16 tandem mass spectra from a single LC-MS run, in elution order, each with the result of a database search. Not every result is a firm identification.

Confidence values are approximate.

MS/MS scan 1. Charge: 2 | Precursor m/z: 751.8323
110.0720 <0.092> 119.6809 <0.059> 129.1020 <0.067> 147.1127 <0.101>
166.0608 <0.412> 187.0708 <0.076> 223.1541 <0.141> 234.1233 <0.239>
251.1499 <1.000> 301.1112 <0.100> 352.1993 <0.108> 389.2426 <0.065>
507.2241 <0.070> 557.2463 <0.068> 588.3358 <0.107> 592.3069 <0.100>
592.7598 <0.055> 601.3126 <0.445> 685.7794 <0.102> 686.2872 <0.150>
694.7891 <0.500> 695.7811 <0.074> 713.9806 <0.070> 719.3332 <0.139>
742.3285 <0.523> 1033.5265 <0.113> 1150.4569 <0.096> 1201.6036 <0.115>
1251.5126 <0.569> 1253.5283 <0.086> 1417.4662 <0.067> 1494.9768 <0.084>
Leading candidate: IHTDC(cam)NENELEK via the M+1 peak
ID confidence: very likely, 85%
Fragment assignments:
- 110.0720: immonium H
- 129.1020: y1-H2O
- 147.1127: y1
- 223.1541: a2
- 251.1499: b2
- 352.1993: b3
- 389.2426: y3
- 685.7794: y11-H2O^2+
- 686.2872: y11-H2O^2+ 13C
- 694.7891: y11^2+
- 742.3285: precursor-H2O^2+
- 1150.4569: y9
- 1251.5126: y10

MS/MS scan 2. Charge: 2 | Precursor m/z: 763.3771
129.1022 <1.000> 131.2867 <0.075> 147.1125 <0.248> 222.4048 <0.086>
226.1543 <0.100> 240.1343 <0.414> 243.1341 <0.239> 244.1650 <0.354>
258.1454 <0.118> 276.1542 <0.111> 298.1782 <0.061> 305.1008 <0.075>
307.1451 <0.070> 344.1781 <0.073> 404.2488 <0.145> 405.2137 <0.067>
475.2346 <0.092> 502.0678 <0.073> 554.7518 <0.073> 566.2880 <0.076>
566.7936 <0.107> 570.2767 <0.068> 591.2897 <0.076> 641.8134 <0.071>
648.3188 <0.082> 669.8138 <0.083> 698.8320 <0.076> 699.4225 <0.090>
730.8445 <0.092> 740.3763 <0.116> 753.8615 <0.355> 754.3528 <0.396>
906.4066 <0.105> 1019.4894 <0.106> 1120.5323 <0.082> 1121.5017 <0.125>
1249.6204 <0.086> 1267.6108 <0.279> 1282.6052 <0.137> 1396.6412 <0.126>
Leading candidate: KEFTLEEEDKEK via the M+1 peak
ID confidence: near certain, 99%
Fragment assignments:
- 129.1022: y1-H2O
- 147.1125: y1
- 240.1343: b2-H2O
- 243.1341: internal LE
- 258.1454: b2
- 276.1542: y2
- 404.2488: y3
- 405.2137: b3
- 648.3188: y5
- 698.8320: y11^2+
- 753.8615: precursor-H2O^2+
- 754.3528: precursor-NH3^2+
- 906.4066: y7
- 1019.4894: y8
- 1120.5323: y9
- 1121.5017: b9
- 1267.6108: y10
- 1396.6412: y11

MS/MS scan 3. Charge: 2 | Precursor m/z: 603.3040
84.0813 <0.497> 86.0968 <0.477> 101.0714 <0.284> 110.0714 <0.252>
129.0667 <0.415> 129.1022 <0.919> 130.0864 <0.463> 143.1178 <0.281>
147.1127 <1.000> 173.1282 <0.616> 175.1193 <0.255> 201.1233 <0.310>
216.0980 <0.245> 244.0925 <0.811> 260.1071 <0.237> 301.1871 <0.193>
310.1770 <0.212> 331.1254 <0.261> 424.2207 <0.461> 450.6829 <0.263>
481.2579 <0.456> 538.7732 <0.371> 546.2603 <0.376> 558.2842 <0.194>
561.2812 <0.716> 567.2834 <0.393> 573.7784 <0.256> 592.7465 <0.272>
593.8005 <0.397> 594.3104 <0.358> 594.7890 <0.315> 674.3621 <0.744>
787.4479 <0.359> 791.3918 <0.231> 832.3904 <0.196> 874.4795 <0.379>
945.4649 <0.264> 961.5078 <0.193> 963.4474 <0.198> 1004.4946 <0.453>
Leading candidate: AGDSSILHNYK via the M+1 peak
ID confidence: near certain, 99%
Fragment assignments:
- 84.0813: immonium K-NH3
- 86.0968: immonium L/I
- 101.0714: a2
- 110.0714: immonium H
- 129.0667: b2
- 129.1022: y1-H2O
- 130.0864: y1-NH3
- 147.1127: y1
- 173.1282: internal SI-CO
- 201.1233: internal SI
- 216.0980: a3
- 244.0925: b3
- 310.1770: y2
- 331.1254: b4
- 424.2207: y3
- 481.2579: y8^2+
- 538.7732: y9^2+
- 558.2842: y10-H2O^2+
- 561.2812: y4
- 567.2834: y10^2+
- 593.8005: precursor-H2O^2+
- 674.3621: y5
- 787.4479: y6
- 874.4795: y7
- 961.5078: y8

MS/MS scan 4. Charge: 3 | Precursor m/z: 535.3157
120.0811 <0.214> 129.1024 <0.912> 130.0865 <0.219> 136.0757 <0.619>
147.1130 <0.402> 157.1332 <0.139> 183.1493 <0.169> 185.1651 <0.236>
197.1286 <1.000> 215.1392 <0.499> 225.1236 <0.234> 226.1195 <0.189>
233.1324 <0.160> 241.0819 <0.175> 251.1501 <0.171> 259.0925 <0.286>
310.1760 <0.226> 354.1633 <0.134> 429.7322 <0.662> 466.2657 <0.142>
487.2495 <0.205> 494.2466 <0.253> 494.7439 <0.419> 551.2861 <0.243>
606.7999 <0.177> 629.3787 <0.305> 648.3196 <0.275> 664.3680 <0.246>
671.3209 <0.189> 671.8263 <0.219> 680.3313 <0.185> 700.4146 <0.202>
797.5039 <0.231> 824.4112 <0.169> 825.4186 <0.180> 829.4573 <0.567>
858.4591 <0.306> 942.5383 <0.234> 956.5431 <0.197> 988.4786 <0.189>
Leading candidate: LHNVWGVGGALRPVK via the M+1 peak
ID confidence: toss-up, 60%
Also possible: SGRMIRLITQLSTK, long shot, 15%
More than one sequence is compatible with the scan.
Fragment assignments (first sequence):
- 129.1024: y1-H2O
- 130.0865: y1-NH3
- 147.1130: y1
- 251.1501: b2
- 487.2495: b10-H2O^2+
- 797.5039: y8

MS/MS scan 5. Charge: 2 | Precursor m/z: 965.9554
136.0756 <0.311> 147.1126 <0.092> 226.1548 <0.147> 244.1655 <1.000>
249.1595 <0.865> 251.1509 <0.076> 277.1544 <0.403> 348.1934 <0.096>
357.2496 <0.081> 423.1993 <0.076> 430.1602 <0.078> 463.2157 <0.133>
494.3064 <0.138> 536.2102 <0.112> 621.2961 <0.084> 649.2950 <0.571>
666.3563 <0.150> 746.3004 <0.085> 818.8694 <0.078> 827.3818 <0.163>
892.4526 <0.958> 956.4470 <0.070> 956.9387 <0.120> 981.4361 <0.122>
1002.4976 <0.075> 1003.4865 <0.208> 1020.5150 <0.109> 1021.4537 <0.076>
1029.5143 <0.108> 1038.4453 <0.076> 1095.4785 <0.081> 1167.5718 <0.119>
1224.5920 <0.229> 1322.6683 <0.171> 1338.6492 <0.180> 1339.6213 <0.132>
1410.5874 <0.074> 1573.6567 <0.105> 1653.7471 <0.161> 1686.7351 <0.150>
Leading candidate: YIADENGFQPEGDHIPK via the M+1 peak
ID confidence: near certain, 99%
Fragment assignments:
- 136.0756: immonium Y
- 147.1126: y1
- 226.1548: y2-H2O
- 244.1655: y2
- 249.1595: a2
- 251.1509: internal HI
- 277.1544: b2
- 348.1934: b3
- 357.2496: y3
- 423.1993: internal GDHI
- 463.2157: b4
- 494.3064: y4
- 536.2102: internal PEGDH
- 649.2950: internal PEGDHI
- 666.3563: y6
- 746.3004: b7-NH3
- 818.8694: y15-NH3^2+
- 827.3818: y15^2+
- 892.4526: y8
- 956.4470: precursor-H2O^2+
- 956.9387: precursor-NH3^2+
- 1002.4976: y9-H2O
- 1003.4865: y9-NH3
- 1020.5150: y9
- 1038.4453: b9
- 1167.5718: y10
- 1224.5920: y11
- 1338.6492: y12
- 1573.6567: b14
- 1653.7471: y15
- 1686.7351: b15

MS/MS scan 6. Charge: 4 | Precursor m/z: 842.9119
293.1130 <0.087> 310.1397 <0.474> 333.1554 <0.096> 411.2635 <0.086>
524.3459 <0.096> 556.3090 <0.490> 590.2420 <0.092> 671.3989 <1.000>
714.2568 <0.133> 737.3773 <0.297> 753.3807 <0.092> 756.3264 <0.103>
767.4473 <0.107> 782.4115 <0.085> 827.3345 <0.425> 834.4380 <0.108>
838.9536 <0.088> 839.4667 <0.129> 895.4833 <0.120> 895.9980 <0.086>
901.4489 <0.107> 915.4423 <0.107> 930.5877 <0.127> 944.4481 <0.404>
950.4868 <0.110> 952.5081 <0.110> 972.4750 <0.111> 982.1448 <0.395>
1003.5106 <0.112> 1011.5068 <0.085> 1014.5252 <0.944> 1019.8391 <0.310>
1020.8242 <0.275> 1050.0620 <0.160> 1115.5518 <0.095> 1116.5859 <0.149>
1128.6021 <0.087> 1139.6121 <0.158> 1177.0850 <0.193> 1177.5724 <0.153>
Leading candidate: AC(cam)TEHDLPEGSAPTIHLLYRPGHYDILYQ via the M+2 peak
ID confidence: very likely, 90%
Fragment assignments:
- 293.1130: y2-NH3
- 310.1397: y2
- 590.2420: b11-H2O^2+
- 714.2568: b6
- 827.3345: b7
- 915.4423: b17^2+
- 944.4481: b25^3+
- 982.1448: b26^3+
- 1019.8391: b27^3+
- 1050.0620: y17^2+

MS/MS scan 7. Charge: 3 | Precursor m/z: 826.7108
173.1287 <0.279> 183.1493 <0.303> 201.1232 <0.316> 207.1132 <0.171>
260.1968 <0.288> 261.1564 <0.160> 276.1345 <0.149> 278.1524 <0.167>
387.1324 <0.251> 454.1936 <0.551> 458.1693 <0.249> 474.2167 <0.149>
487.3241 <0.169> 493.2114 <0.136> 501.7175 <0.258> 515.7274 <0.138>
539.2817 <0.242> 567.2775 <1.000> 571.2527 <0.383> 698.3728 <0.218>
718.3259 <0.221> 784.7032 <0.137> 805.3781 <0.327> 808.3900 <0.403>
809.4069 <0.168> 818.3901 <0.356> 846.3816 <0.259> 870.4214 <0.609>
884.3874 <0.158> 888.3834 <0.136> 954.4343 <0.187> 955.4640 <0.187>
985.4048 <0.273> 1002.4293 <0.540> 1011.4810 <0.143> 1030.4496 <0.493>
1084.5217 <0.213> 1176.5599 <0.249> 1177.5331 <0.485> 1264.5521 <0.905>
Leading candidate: VTSADWNNNPISFC(cam)GDTSSYIK via the M+2 peak
ID confidence: very likely, 90%
Fragment assignments:
- 173.1287: a2
- 201.1232: b2
- 260.1968: y2
- 474.2167: b5
- 515.7274: y9^2+
- 698.3728: y6
- 870.4214: y8
- 888.3834: b8
- 985.4048: b9-NH3
- 1002.4293: b9
- 1030.4496: y9
- 1264.5521: y11

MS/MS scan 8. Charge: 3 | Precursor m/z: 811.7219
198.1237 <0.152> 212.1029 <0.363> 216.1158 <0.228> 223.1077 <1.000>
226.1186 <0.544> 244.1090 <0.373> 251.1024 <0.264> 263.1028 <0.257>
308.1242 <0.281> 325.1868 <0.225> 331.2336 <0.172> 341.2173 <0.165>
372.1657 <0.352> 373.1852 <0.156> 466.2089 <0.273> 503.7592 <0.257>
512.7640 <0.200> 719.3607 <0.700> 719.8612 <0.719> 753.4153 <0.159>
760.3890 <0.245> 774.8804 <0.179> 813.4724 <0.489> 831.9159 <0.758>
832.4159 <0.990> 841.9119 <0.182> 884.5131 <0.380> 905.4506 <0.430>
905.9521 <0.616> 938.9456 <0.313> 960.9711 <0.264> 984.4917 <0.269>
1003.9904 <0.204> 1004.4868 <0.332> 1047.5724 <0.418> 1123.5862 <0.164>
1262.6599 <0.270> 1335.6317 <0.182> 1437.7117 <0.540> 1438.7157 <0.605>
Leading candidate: SYGWQFPQPENISHNWEALK via the M+2 peak
ID confidence: very likely, 90%
Fragment assignments:
- 223.1077: a2
- 251.1024: b2
- 308.1242: b3
- 331.2336: y3
- 372.1657: internal GWQ
- 373.1852: internal QFP
- 719.3607: y12^2+
- 719.8612: y12^2+ 13C
- 774.8804: y13-NH3^2+
- 831.9159: y14^2+
- 832.4159: y14^2+ 13C
- 905.4506: y15^2+
- 905.9521: y15^2+ 13C
- 960.9711: y16-NH3^2+
- 984.4917: y8
- 1437.7117: y12
- 1438.7157: y12 13C

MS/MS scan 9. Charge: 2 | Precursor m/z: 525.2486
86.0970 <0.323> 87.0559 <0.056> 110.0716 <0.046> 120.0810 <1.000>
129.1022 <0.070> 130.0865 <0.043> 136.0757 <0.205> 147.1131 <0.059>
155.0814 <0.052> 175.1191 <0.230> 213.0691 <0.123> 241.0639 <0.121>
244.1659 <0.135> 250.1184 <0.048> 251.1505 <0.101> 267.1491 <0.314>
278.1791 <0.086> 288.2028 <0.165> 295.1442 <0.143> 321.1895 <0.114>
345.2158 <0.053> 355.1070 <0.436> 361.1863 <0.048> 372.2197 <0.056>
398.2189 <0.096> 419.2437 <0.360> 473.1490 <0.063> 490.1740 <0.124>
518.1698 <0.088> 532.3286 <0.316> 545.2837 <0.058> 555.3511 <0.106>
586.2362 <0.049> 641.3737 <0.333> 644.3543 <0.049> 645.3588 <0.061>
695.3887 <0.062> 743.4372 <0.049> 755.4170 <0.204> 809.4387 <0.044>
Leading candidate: C(pyrocam)PNYLMIR
ID confidence: likely, 75%
Fragment assignments:
- 86.0970: immonium L/I
- 87.0559: immonium N
- 136.0757: immonium Y
- 175.1191: y1
- 213.0691: a2
- 241.0639: b2
- 288.2028: y2
- 355.1070: b3
- 419.2437: y3
- 490.1740: a4
- 518.1698: b4
- 532.3286: y4
- 695.3887: y5
- 809.4387: y6

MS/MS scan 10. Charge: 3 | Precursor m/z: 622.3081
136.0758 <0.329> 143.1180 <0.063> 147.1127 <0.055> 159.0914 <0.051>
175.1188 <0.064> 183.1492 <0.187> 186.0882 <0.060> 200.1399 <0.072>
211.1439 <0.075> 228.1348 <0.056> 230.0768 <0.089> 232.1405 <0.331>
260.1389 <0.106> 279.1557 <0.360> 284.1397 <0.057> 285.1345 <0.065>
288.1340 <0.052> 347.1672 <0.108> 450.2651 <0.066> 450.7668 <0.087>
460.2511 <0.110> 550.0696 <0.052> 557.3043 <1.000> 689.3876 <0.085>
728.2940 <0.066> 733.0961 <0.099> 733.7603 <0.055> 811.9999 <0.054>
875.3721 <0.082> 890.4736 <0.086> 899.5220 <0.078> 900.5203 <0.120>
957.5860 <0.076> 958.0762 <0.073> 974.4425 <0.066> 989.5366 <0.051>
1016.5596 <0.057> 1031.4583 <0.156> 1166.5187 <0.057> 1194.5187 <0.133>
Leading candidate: NDDVFHFVGYIPIDGR via the M+1 peak
ID confidence: near certain, 99%
Fragment assignments:
- 136.0758: immonium Y
- 175.1188: y1
- 183.1492: internal IP-CO
- 211.1439: internal IP
- 230.0768: b2
- 232.1405: y2
- 279.1557: y5^2+
- 285.1345: internal FH
- 347.1672: y3
- 460.2511: y4
- 557.3043: y5
- 728.2940: b6
- 875.3721: b7
- 890.4736: y8
- 974.4425: b8
- 989.5366: y9
- 1031.4583: b9
- 1166.5187: a10
- 1194.5187: b10

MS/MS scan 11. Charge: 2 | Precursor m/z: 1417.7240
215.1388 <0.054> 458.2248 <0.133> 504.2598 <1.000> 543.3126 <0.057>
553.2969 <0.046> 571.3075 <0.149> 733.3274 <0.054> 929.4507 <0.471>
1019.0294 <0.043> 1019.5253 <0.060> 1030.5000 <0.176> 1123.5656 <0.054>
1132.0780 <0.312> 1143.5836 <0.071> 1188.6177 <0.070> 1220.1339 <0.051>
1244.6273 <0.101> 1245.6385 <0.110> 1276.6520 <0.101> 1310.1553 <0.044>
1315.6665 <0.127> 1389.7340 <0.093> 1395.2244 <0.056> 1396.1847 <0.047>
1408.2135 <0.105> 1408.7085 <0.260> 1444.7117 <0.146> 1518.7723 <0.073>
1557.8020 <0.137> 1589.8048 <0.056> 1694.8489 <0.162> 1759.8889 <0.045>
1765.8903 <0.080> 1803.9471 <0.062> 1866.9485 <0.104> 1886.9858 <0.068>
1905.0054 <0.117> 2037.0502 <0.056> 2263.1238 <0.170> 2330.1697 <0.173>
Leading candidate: TIENLPEGLTAHLEATLTPVNDPTMR via the M+1 peak
ID confidence: near certain, 99%
Fragment assignments:
- 215.1388: b2
- 458.2248: b4
- 504.2598: y4
- 543.3126: a5
- 553.2969: b5-H2O
- 571.3075: b5
- 733.3274: y6
- 929.4507: y8
- 1019.0294: y19^2+
- 1019.5253: y19^2+ 13C
- 1030.5000: y9
- 1123.5656: y21-NH3^2+
- 1132.0780: y21^2+
- 1143.5836: y10
- 1188.6177: y22^2+
- 1244.6273: y11
- 1245.6385: y23^2+
- 1276.6520: b12
- 1310.1553: y24^2+
- 1315.6665: y12
- 1389.7340: b13
- 1408.2135: precursor-H2O^2+
- 1408.7085: precursor-NH3^2+
- 1444.7117: y13
- 1518.7723: b14
- 1557.8020: y14
- 1589.8048: b15
- 1694.8489: y15
- 1765.8903: y16
- 1803.9471: b17
- 1866.9485: y17
- 1886.9858: b18-H2O
- 1905.0054: b18
- 2037.0502: y19
- 2263.1238: y21
- 2330.1697: b22

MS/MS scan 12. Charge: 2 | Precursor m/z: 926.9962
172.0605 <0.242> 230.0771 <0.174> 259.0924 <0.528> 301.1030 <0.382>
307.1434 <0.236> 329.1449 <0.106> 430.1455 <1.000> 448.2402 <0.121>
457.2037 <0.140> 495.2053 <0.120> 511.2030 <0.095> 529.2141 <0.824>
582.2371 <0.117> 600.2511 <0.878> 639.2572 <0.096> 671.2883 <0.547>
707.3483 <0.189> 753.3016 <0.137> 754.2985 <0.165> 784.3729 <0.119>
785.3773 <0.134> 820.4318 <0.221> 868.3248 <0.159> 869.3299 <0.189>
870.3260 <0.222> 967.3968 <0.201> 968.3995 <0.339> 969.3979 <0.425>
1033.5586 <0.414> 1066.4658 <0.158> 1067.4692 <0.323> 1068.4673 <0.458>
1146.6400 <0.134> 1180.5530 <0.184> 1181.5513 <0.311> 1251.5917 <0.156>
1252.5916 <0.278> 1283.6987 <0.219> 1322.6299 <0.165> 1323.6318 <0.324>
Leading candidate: NN(deam)VQIHLPLDFITAEK
ID confidence: toss-up, 55%
Also possible: N(deam)NVQIHLPLDFITAEK, long shot, 35%
The doubt is over which residue is modified.
Fragment assignments (first sequence):
- 230.0771: b2
- 329.1449: b3
- 448.2402: y4
- 457.2037: b4
- 707.3483: b6
- 820.4318: b7
- 1033.5586: y9
- 1146.6400: y10
- 1283.6987: y11

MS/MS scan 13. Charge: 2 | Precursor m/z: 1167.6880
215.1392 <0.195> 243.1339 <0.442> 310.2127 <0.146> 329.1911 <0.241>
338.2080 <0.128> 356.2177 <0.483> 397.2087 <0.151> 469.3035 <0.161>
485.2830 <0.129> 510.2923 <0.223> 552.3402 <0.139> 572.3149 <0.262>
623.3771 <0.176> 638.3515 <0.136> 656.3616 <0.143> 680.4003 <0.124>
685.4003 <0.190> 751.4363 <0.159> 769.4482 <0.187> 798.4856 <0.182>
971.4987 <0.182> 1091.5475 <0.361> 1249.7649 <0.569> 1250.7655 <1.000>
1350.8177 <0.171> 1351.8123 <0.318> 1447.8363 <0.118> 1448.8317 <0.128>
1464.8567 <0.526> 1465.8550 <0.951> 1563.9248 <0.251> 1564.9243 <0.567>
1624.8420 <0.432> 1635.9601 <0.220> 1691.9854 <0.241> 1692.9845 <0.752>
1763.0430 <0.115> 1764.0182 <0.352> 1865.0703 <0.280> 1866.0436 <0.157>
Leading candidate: EIILTAGAVNTPQLLLLSGVGPR via the M+2 peak
ID confidence: very likely, 95%
Fragment assignments:
- 215.1392: a2
- 243.1339: b2
- 329.1911: y3
- 338.2080: b3-H2O
- 356.2177: b3
- 469.3035: b4
- 485.2830: y5
- 552.3402: b5-H2O
- 572.3149: y6
- 623.3771: b6-H2O
- 680.4003: b7-H2O
- 685.4003: y7
- 751.4363: b8-H2O
- 769.4482: b8
- 798.4856: y8
- 1249.7649: y12
- 1250.7655: y12 13C
- 1350.8177: y13
- 1351.8123: y13 13C
- 1447.8363: y14-NH3
- 1448.8317: y14-NH3 13C
- 1464.8567: y14
- 1465.8550: y14 13C
- 1563.9248: y15
- 1564.9243: y15 13C
- 1691.9854: y17
- 1692.9845: y17 13C

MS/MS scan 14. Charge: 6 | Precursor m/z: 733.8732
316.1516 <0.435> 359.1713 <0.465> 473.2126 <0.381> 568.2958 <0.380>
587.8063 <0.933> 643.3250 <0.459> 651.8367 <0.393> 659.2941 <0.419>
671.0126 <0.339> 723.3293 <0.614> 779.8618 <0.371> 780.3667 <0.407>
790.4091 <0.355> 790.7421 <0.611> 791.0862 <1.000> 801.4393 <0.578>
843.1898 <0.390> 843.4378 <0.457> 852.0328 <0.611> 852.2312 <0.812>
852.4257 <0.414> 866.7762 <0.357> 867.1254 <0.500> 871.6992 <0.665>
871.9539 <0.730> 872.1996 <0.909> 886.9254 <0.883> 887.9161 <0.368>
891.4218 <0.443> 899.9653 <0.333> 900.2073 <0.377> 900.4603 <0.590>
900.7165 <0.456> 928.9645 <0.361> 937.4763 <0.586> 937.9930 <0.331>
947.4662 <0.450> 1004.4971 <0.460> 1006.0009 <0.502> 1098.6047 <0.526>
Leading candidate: AAPFNNWLDGTREDLVDIFIVHTVEEIQGLIDAHHHFK via the M+1 peak
ID confidence: long shot, 25%
Also possible: AAPFNN(deam)WLDGTREDLVDIFIVHTVEEIQGLIDAHHHFK, long shot, 20%; AAPFN(deam)NWLDGTREDLVDIFIVHTVEEIQGLIDAHHHFK, long shot, 15%
A deamidated peptide is hard to tell from a heavier isotope of the unmodified one.
Fragment assignments (first sequence):
- 359.1713: internal PFN
- 473.2126: internal PFNN
- 568.2958: y4
- 587.8063: y10^2+
- 643.3250: y11-NH3^2+
- 651.8367: y11^2+
- 659.2941: internal PFNNW
- 671.0126: y17^3+
- 790.7421: y20^3+
- 866.7762: y22^3+
- 891.4218: y7
- 928.9645: y16-NH3^2+
- 937.4763: y16^2+
- 1004.4971: y8
- 1006.0009: y17^2+

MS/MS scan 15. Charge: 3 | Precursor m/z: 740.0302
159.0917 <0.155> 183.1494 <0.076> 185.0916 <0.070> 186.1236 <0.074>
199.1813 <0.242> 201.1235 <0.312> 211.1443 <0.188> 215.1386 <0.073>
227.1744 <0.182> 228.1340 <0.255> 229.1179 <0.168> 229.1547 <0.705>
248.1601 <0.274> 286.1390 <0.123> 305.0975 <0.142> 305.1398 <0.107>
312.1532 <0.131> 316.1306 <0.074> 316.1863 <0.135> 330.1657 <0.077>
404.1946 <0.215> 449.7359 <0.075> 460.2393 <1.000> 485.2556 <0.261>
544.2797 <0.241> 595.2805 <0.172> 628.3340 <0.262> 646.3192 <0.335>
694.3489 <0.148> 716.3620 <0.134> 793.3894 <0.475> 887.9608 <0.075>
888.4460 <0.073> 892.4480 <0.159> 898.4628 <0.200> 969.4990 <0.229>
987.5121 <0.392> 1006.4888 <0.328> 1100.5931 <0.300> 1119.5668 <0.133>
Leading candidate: DGISALAQMVTMASFVYNNGK via the M+1 peak
ID confidence: toss-up, 60%
Fragment assignments:
- 186.1236: y2-H2O
- 286.1390: b3
- 595.2805: y5
- 628.3340: b7
- 694.3489: y6

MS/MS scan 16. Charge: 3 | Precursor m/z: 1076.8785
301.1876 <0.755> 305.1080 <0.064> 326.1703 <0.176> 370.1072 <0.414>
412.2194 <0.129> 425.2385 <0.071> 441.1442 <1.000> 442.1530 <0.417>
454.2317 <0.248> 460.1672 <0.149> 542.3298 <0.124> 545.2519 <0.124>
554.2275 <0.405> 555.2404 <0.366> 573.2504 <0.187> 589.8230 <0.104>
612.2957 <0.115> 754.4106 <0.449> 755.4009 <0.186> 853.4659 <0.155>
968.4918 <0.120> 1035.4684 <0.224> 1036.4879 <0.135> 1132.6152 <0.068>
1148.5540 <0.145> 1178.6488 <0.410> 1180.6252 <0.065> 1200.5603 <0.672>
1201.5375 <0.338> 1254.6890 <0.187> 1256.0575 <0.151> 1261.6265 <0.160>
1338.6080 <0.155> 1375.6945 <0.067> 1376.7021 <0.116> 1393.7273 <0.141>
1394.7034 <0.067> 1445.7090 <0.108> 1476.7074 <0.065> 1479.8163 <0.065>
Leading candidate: QDESIPQGTIDFFELINTPIDVPDLQPGK via the M+2 peak
ID confidence: very likely, 90%
Fragment assignments:
- 301.1876: y3
- 326.1703: internal PID
- 412.2194: y4-NH3
- 425.2385: internal PIDV
- 442.1530: b4-H2O
- 454.2317: internal PDLQ
- 460.1672: b4
- 542.3298: y5
- 545.2519: a5
- 555.2404: b5-H2O
- 573.2504: b5
- 589.8230: y11^2+
- 612.2957: internal PQGTID
- 754.4106: y7
- 853.4659: y8
- 968.4918: y9
- 1178.6488: y11
- 1376.7021: y13-NH3
- 1393.7273: y13

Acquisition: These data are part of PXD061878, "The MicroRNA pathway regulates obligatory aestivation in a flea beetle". Derived from Psylliodes chrysocephalus. Sample conditions: material: whole body, adult females (pool of 4). The peptides come from proteins digested with trypsin. Acquisition: HCD on Q Exactive.